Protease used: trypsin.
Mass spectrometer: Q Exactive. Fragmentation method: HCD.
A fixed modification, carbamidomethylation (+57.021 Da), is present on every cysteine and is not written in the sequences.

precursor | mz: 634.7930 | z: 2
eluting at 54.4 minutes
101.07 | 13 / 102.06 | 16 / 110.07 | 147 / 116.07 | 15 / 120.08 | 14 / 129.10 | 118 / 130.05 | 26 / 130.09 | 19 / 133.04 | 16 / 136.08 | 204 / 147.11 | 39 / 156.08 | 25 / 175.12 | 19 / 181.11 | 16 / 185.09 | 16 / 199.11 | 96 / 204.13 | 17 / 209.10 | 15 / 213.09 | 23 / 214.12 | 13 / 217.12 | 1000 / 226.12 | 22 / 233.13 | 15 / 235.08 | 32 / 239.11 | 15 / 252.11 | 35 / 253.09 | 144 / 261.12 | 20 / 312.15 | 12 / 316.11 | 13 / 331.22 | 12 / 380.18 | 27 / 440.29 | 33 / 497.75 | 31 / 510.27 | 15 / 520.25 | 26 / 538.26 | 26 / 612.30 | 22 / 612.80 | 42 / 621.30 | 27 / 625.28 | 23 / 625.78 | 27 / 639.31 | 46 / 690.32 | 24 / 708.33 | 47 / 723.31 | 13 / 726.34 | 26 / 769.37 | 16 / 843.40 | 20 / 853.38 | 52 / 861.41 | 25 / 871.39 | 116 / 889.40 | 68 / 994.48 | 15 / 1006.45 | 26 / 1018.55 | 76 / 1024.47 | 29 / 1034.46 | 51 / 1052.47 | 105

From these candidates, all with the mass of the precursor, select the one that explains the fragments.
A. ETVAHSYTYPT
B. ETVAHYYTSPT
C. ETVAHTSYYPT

Pick C, ETVAHTSYYPT. Compare the matched b and y ions: 5 for A, 3 for B and 7 for C.

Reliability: 99%
Peaks accounted for: 217.12: y2; 380.18: y3; 538.26: b5; 639.31: b6; 726.34: b7; 889.40: b8; 1052.47: b9; 199.11: y2-H2O; 213.09: b2-H2O; 312.15: b3-H2O; 520.25: b5-H2O; 621.30: b6-H2O; 708.33: b7-H2O; 871.39: b8-H2O; 1034.46: b9-H2O; 102.06: a1; 510.27: a5; 861.41: a8; 1024.47: a9; 625.78: precursor-H2O 2+; 181.11: int. AH-CO; 209.10: int. AH; 233.13: int. YP-CO; 239.11: int. HT; 261.12: int. YP; 110.07: immonium H; 136.08: immonium Y